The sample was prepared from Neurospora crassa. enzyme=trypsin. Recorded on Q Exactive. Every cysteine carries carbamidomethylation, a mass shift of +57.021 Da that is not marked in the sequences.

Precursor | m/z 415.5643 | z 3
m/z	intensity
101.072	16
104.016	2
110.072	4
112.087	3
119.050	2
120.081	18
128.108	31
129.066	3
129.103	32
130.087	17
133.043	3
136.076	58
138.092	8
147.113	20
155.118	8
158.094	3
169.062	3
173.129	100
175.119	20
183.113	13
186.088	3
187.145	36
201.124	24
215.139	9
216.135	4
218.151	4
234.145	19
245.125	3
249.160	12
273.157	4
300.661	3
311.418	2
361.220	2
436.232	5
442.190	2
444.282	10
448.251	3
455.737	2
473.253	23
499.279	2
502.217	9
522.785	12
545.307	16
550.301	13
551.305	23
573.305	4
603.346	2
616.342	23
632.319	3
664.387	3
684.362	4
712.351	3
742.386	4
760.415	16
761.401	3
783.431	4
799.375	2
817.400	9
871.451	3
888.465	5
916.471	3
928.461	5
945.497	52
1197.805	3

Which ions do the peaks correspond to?
m/z 147.113: y1 +K
m/z 234.145: y2 +S
m/z 444.282: y4 +PL
m/z 760.415: y6 +CR
m/z 888.465: y7 +Q
m/z 945.497: y8 +G
m/z 473.253: y8(2+)
m/z 522.785: y9(2+) +V
m/z 573.305: y10(2+) +T
m/z 201.124: b2 +VT
m/z 129.103: y1-H2O
m/z 130.087: y1-NH3
m/z 216.135: y2-H2O
m/z 871.451: y7-NH3
m/z 436.232: y7-NH3(2+)
m/z 928.461: y8-NH3
m/z 183.113: b2-H2O
m/z 173.129: a2
m/z 158.094: internal GQ-CO
m/z 186.088: internal GQ
m/z 502.217: internal GQCR
m/z 101.072: immonium Q
m/z 112.087: immonium R-NH3
m/z 133.043: immonium C(cam)

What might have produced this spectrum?
VTVGQCRPLSK
P(correct): 0.99

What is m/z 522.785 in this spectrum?
m/z: 522.785 | Ion: y9(2+) | Description: the last 9 residues (VGQCRPLSK), charge 2+

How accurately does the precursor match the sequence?
The m/z should be 415.5642 in theory, so the error is +0.3 ppm.

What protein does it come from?
40S ribosomal protein S11 (NCU03102, Q7SFZ2), residues 128 to 138.